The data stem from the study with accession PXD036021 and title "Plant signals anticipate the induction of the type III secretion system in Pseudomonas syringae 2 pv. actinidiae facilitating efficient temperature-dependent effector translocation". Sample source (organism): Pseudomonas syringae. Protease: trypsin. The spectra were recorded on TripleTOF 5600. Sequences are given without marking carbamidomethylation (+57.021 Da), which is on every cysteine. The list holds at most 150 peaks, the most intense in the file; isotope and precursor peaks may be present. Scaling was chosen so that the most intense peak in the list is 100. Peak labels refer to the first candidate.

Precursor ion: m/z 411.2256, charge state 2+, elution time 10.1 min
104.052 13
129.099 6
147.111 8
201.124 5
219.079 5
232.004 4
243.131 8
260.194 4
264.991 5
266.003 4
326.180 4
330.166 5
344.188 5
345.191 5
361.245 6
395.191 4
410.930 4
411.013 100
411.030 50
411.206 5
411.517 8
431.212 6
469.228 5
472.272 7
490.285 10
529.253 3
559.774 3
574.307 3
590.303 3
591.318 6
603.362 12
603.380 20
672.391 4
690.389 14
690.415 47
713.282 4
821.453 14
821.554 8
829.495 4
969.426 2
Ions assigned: y1 (147.111); y2 (260.194); y3 (361.245); y4 (490.285); y5 (603.380); y6 (690.415); b2 (219.079); y4-H2O (472.272); y6-H2O (672.391); internal SL (201.124); internal LE (243.131); internal SLE (330.166); internal SLET (431.212); imm M (104.052)
Top hit: MSLETLK
P(correct): 0.98
Next best: none found
Modifications: none; Elemental formula: C35H64N8O12S; Theoretical neutral mass: 820.4364 Da; Mass error: +0.3 ppm; Bond coverage: 6 of 6; From protein: DUF3757 domain-containing protein (YA0595_18875, A0AAW4E3I9); Taxon: Pseudomonas syringae; Observed mass: 820.437 Da